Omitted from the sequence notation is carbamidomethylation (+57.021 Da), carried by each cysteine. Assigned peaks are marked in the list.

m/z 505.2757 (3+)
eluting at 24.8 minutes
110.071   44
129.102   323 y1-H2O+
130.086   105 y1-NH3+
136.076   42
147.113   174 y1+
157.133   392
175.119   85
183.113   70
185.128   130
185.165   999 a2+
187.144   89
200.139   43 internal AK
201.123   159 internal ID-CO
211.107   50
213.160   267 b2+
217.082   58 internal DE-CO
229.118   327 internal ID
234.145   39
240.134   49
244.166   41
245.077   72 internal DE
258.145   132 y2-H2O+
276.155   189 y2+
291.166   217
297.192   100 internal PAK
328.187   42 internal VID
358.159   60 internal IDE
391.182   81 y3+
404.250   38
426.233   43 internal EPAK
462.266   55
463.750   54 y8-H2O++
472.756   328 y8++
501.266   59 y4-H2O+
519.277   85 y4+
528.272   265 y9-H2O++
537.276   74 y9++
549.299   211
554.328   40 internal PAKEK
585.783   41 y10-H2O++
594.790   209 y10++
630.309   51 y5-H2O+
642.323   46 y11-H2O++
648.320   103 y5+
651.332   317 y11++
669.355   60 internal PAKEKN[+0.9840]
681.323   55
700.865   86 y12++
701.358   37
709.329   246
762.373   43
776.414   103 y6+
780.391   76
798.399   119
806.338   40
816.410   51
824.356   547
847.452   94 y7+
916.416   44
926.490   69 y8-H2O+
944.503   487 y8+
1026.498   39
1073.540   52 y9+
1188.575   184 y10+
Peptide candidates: {"LVIDEPAKEKN[+0.9840]EK": "99%"}
Mods: deamidation on N11
Formula: C66H112N16O24
Intensity explained: 68%
Species: Homo sapiens
Neutral mass: 1512.805 Da
Probably co-isolated: ALDCSSSIR (2+, m/z 504.74): 175.119 (y1+) | 185.128 (b2+) | 462.266 (y4+) | 549.299 (y5+) | 709.329 (y6+) | 824.356 (y7+)

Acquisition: The material is from Homo sapiens. Sample conditions: clinical group: histologically normal; time: adult; material: B cells; extract: basic reversed-phase peptide fractionation; method: basic reversed-phase fractionation, LTQ Orbitrap Elite; fraction: 20. Proteolysis: trypsin. Fragmented by HCD.